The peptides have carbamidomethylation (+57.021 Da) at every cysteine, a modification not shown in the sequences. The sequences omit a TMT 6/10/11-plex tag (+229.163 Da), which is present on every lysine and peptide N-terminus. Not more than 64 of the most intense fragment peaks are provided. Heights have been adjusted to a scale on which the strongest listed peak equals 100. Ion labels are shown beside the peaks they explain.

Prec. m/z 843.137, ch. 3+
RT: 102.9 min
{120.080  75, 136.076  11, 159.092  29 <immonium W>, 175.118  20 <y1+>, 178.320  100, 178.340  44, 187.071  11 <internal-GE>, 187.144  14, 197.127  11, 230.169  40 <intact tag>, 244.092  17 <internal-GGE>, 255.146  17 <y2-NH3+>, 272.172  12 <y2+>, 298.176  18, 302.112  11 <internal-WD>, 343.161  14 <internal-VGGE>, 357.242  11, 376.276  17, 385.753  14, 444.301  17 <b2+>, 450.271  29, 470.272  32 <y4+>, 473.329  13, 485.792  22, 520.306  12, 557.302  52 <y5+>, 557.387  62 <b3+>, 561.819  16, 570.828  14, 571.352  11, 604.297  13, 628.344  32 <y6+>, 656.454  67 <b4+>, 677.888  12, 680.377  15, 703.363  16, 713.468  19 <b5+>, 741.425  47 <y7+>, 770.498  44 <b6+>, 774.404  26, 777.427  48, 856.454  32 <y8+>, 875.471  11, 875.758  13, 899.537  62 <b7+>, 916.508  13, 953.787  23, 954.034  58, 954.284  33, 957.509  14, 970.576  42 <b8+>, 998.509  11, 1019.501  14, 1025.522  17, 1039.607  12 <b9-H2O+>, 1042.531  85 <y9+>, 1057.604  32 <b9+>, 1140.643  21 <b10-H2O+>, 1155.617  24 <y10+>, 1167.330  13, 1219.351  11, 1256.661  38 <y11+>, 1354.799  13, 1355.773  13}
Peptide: TLIVGGEASTLTIWDLASPTPR, 0.99
Modifications: only the fixed ones | Intensity explained: 52% | Organism: Homo sapiens | Precursor neutral mass: 2526.389 Da | Order not fixed by the main ion series: T1-L2, T10-L11, P19-T20

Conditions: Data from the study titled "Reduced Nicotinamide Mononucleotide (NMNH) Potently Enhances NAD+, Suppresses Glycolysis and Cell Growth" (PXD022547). Sample origin: Homo sapiens. The sample: material: cultured cells. The digesting enzyme was trypsin. Data were collected with HCD fragmentation on Orbitrap Fusion Lumos.